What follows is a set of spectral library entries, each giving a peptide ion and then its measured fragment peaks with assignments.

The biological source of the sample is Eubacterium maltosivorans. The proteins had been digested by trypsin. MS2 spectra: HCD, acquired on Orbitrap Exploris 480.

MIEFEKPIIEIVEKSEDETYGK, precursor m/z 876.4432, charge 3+
217.1368 100 = a2, 928.3914 56 = y8, 129.1021 50 = y1-H2O, 925.9730 40 = y16^2+ iso1, 245.1319 40 = b2, 204.1343 38 = y2
1192.0938 37 = y20^2+, 989.5297 33 = y17^2+, 1127.5790 32 = y19^2+, 1185.5203 32 = y10, 374.1722 32 = b3, 1230.6400 24 = b10
1284.5951 24 = y11, 925.4760 23 = y16^2+, 1056.4882 20 = y9, 795.0706 19 = y20^3+, 240.1338 19, 795.7238 19
136.0758 19 = imm Y, 1231.6748 18, 597.2870 18 = y5, 833.0983 18, 615.8216 18 = b10^2+, 468.2444 15 = y4
1054.0543 15 = y18^2+, 841.3647 14 = y7, 453.2643 14, 988.5245 13 = b8, 1849.9629 13 = y16, 367.1964 13 = y3
885.4312 13, 1232.6262 13, 104.0529 12 = imm M, 593.2681 12 = y10^2+, 187.7035 11, 487.2568 11
215.1379 11, 404.8052 11, 419.7314 11, 103.4556 10, 266.0800 10
Confidence: 0.99

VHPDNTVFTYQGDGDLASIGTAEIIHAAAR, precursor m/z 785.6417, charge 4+
1109.6034 100 = y11, 136.0756 94 = imm Y, 763.3725 66 = b7, 919.4738 60 = y19^2+, 910.4433 48 = b8, 120.0808 45 = imm F
993.4805 44 = b9-H2O, 525.2882 41 = y5, 237.1350 41 = b2, 690.8815 40 = y14^2+, 555.3057 37 = y11^2+, 1309.7194 37 = y13
1011.4895 36 = b9, 664.3040 35 = b6, 638.3725 34 = y6, 974.9992 33 = y20-NH3^2+, 975.4888 31, 655.3655 27 = y13^2+
292.1292 27 = int(YQ), 951.5378 25 = y9, 1222.6998 25 = y12, 880.5029 24 = y8, 983.4951 24 = y20^2+, 388.2290 21 = y4
751.4472 20 = y7, 833.9517 19 = y17^2+ iso1, 1065.5332 19 = y21^2+ iso1, 1052.5809 19 = y10, 497.2414 17 = b9-H2O^2+, 747.4185 17 = y15^2+
745.3591 16 = b7-H2O, 1380.7604 15 = y14, 611.8414 15 = y12^2+, 974.4861 14 = y20-H2O^2+, 984.0106 14, 506.2483 14 = b9^2+
166.0607 13, 231.1125 13 = int(FT-H2O), 833.4468 13 = y17^2+, 1047.5173 13, 1065.0270 12 = y21^2+, 527.2466 12 = int(PDNTV)
650.0000 12, 101.0709 12 = imm Q, 456.1369 11, 1156.5409 11 = b10-H2O, 890.9581 11 = y18^2+, 249.1236 11 = int(FT)
746.3527 10 = b7-NH3, 1174.5370 10 = b10, 317.1920 10 = y3, 220.1082 10, 509.2369 9, 265.1178 9 = int(TY)
529.2265 9, 640.2672 9, 834.4652 9, 735.3777 9 = a7, 428.1779 9 = int(PDNT), 569.2163 9
175.1203 9 = y1, 910.9619 8 = y19-NH3^2+, 747.9321 8, 1189.0828 8 = y23^2+
Confidence: 0.99